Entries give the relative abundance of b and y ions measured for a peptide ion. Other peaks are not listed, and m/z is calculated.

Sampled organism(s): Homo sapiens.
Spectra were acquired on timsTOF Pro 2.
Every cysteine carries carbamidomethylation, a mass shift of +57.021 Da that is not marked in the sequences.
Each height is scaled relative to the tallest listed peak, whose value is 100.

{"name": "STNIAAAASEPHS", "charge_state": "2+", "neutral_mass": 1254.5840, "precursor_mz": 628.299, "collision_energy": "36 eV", "mz": [303.130, 340.162, 416.214, 469.204, 487.251, 556.236, 558.288, 627.273, 698.310, 700.362, 769.348, 840.385, 953.469, 1067.512], "intensity": [85, 100, 46, 40, 8, 31, 40, 89, 81, 36, 48, 21, 36, 29], "annotation": ["b3", "y3", "b4", "y4", "b5", "y5", "b6", "y6", "y7", "b8", "y8", "y9", "y10", "y11"]}

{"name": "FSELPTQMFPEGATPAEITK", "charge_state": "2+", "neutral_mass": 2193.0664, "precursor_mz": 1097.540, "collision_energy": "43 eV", "mz": [364.150, 477.234, 574.287, 658.377, 675.335, 759.425, 803.393, 830.462, 887.483, 934.434, 1081.502, 1113.579, 1260.647, 1391.688, 1435.656], "intensity": [100, 34, 47, 85, 35, 40, 23, 36, 40, 36, 48, 34, 57, 20, 18], "annotation": ["b3", "b4", "b5", "y6", "b6", "y7", "b7", "y8", "y9", "b8", "b9", "y11", "y12", "y13", "b13"]}

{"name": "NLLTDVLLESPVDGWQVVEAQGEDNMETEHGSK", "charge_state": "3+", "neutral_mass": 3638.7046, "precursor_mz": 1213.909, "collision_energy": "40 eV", "mz": [656.361, 658.315, 882.529, 1011.572, 1087.476, 1098.604, 1271.561, 1276.511, 1315.077, 1379.599, 1492.682, 1542.217], "intensity": [43, 55, 41, 27, 100, 15, 60, 7, 54, 56, 50, 25], "annotation": ["b6", "y6", "b8", "b9", "y19 2+", "b10", "y23 2+", "y11", "y24 2+", "y25 2+", "y27 2+", "y28 2+"]}

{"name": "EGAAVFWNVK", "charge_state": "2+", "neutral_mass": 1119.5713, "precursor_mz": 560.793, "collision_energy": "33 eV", "mz": [246.181, 258.108, 329.146, 360.224, 546.303, 693.372, 792.440, 863.477], "intensity": [45, 49, 63, 56, 100, 82, 98, 30], "annotation": ["y2", "b3", "b4", "y3", "y4", "y5", "y6", "y7"]}

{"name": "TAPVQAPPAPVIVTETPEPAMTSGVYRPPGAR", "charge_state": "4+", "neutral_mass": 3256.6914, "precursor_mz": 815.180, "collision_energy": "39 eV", "mz": [369.213, 497.272, 568.309, 580.812, 646.332, 665.362, 681.851, 730.377, 762.414, 794.899, 816.448, 833.452, 843.425, 893.949, 930.504, 958.470, 1008.994, 1029.573, 1058.528, 1115.070, 1142.657, 1241.725, 1297.176], "intensity": [54, 61, 96, 100, 52, 39, 52, 83, 21, 68, 53, 60, 91, 54, 10, 65, 89, 54, 43, 56, 62, 59, 55], "annotation": ["b4", "b5", "b6", "y11 2+", "y12 2+", "b7", "y13 2+", "y14 2+", "b8", "y15 2+", "y7", "b9", "y16 2+", "y17 2+", "b10", "y18 2+", "y19 2+", "b11", "y20 2+", "y21 2+", "b12", "b13", "y25 2+"]}

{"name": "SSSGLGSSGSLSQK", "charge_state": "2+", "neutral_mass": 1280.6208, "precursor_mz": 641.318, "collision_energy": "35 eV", "mz": [275.171, 362.203, 432.209, 475.287, 576.262, 619.341, 706.373, 793.405, 850.427, 963.511, 1020.532], "intensity": [31, 21, 40, 40, 26, 100, 27, 29, 47, 32, 12], "annotation": ["y2", "y3", "b5", "y4", "b7", "y6", "y7", "y8", "y9", "y10", "y11"]}

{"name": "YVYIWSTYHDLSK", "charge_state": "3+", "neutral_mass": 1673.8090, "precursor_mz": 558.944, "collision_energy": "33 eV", "mz": [263.139, 347.229, 462.256, 599.315, 625.314, 762.378, 863.426, 950.458, 1136.537, 1213.568, 1249.621], "intensity": [86, 14, 68, 40, 97, 100, 72, 83, 55, 46, 57], "annotation": ["b2", "y3", "y4", "y5", "y10 2+", "y6", "y7", "y8", "y9", "b9", "y10"]}

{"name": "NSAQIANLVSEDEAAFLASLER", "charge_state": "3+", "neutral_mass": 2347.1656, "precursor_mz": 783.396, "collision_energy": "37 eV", "mz": [417.246, 504.278, 514.262, 575.315, 585.299, 675.830, 688.399, 812.426, 835.467, 882.444, 906.504, 911.495, 977.541, 1442.676], "intensity": [55, 100, 55, 65, 56, 71, 95, 28, 78, 33, 58, 77, 65, 59], "annotation": ["y3", "y4", "b5", "y5", "b6", "y12 2+", "y6", "b8", "y7", "y16 2+", "y8", "b9", "y9", "b14"]}